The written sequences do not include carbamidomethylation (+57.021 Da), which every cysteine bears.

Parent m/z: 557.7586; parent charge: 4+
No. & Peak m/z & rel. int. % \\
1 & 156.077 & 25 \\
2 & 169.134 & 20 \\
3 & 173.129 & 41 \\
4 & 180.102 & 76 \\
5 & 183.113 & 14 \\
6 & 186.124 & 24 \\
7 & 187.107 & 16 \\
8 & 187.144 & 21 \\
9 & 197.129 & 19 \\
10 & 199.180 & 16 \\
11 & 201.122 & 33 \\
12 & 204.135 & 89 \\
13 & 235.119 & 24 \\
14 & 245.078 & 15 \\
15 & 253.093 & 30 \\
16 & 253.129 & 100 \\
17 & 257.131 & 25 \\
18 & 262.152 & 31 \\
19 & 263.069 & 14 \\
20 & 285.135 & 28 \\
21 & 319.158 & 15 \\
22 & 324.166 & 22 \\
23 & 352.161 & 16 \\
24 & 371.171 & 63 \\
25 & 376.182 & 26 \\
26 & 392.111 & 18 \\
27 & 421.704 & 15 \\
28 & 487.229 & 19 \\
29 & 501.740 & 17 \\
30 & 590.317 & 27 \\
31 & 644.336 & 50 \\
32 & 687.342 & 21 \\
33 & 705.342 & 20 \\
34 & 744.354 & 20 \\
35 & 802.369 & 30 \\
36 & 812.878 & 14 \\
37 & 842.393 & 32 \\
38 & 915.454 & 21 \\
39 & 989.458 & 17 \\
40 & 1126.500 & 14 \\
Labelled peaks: 204.14 y2, 371.17 b6++, 842.39 y8, 590.32 y6, 376.18 y4, 186.12 y2-H2O, 687.34 y7-H2O, 744.35 y13++, 705.34 y7, 197.13 b2-CH4SO, 392.11 int(M[Oxidation]DE), 989.46 y9, 352.16 int(VHD), 187.11 y2-NH3, 421.70 y8++, 319.16 y3, 812.88 y14++
First choice: LM[Oxidation]DEVHDVFHFHDTLGDGK - 99%
Elemental formula: C98H142N26O32S; Precursor error: +2.2 ppm; Matched intensity: 40%; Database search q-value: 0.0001; Stretches of unproven order: L1-V5, D7-H10, T14-L15, G18-K19

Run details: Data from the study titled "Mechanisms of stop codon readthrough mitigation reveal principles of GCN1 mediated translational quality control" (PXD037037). Species listed for the study: Caenorhabditis elegans and Homo sapiens. The protease here was trypsin. Data were collected with HCD fragmentation on Q Exactive HF.